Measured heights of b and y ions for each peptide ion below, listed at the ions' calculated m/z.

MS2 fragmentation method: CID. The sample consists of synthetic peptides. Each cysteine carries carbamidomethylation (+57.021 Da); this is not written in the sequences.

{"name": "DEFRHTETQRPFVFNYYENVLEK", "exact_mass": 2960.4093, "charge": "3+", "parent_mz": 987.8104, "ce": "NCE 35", "mz": [343.156, 389.239, 488.308, 548.246, 586.285, 602.351, 650.805, 659.819, 685.305, 699.331, 731.393, 772.866, 786.353, 822.400, 831.414, 894.457, 895.934, 909.465, 915.396, 952.956, 973.494, 1016.443, 1024.018, 1034.487, 1057.520, 1088.539, 1116.019, 1139.063, 1144.502, 1171.563, 1180.540, 1207.592, 1237.562, 1285.643, 1287.096, 1300.603, 1318.631, 1343.638, 1359.177, 1408.159, 1417.700, 1661.821], "intensity": [2, 14, 5, 5, 5, 9, 11, 2, 2, 5, 9, 5, 18, 18, 9, 18, 25, 2, 25, 36, 20, 9, 34, 64, 7, 5, 18, 23, 7, 9, 82, 27, 100, 5, 77, 9, 9, 86, 2, 84, 11, 9], "annotation": ["b5++", "y3+", "y4+", "b4+", "y9++", "y5+", "b10++", "y10++", "b5+", "b11++", "y6+", "b12++", "b6+", "b13++", "y13++", "y7+", "b14++", "y14++", "b7+", "b15++", "y15++", "b8+", "y16++", "b16++", "y8+", "y17++", "b17++", "y18++", "b9+", "y9+", "b18++", "y19++", "b19++", "y20++", "b20++", "b10+", "y10+", "b21++", "y21++", "b22++", "y11+", "y13+"]}

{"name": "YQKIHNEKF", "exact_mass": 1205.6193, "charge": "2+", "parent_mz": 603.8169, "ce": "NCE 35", "mz": [292.129, 294.181, 420.224, 423.224, 457.230, 458.256, 521.277, 522.285, 533.308, 537.267, 670.367, 674.326, 784.410, 787.410, 913.453, 915.505], "intensity": [23, 11, 5, 4, 5, 7, 100, 5, 21, 18, 16, 21, 5, 20, 20, 32], "annotation": ["b2+", "y2+", "b3+", "y3+", "b7++", "y7++", "b8++", "y8++", "b4+", "y4+", "b5+", "y5+", "b6+", "y6+", "b7+", "y7+"]}

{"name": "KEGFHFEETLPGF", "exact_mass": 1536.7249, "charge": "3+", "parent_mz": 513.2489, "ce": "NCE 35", "mz": [320.160, 609.793, 658.320, 686.830], "intensity": [28, 100, 4, 14], "annotation": ["y3+", "b10++", "b11++", "b12++"]}

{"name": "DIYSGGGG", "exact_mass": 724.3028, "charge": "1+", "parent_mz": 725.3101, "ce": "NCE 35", "mz": [229.118, 247.104, 334.136, 392.182, 479.214, 497.199, 536.235, 593.257, 610.283, 650.278], "intensity": [4, 2, 46, 11, 40, 100, 20, 80, 3, 84], "annotation": ["b2+", "y4+", "y5+", "b3+", "b4+", "y6+", "b5+", "b6+", "y7+", "b7+"]}

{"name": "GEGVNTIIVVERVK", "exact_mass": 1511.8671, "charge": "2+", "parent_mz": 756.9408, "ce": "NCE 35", "mz": [187.071, 244.093, 246.181, 343.161, 402.282, 421.777, 457.204, 478.319, 528.842, 531.325, 558.252, 585.864, 630.393, 634.354, 635.398, 663.909, 671.336, 683.888, 728.430, 729.462, 784.420, 842.546, 883.488, 955.630, 982.557, 1056.678, 1111.599, 1170.720, 1267.700, 1269.789, 1366.769], "intensity": [2, 4, 2, 5, 17, 2, 4, 1, 2, 26, 5, 21, 45, 3, 3, 49, 9, 1, 2, 71, 4, 100, 7, 31, 3, 20, 3, 27, 5, 7, 10], "annotation": ["b2+", "b3+", "y2+", "b4+", "y3+", "y7++", "b5+", "y8++", "y9++", "y4+", "b6+", "y10++", "y5+", "b12++", "y11++", "y12++", "b7+", "b13++", "y13++", "y6+", "b8+", "y7+", "b9+", "y8+", "b10+", "y9+", "b11+", "y10+", "b12+", "y11+", "b13+"]}

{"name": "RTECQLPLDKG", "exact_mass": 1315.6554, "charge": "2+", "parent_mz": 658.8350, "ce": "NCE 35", "mz": [204.134, 319.161, 387.199, 394.690, 432.245, 443.216, 529.298, 530.261, 547.229, 621.319, 642.382, 675.288, 770.441, 788.372, 885.425, 930.471, 998.509, 1113.536, 1160.562], "intensity": [6, 9, 5, 1, 2, 6, 45, 6, 4, 6, 7, 11, 1, 100, 1, 3, 28, 41, 1], "annotation": ["y2+", "y3+", "b3+", "b6++", "y4+", "b7++", "y5+", "y9++", "b4+", "b10++", "y6+", "b5+", "y7+", "b6+", "b7+", "y8+", "b8+", "b9+", "y10+"]}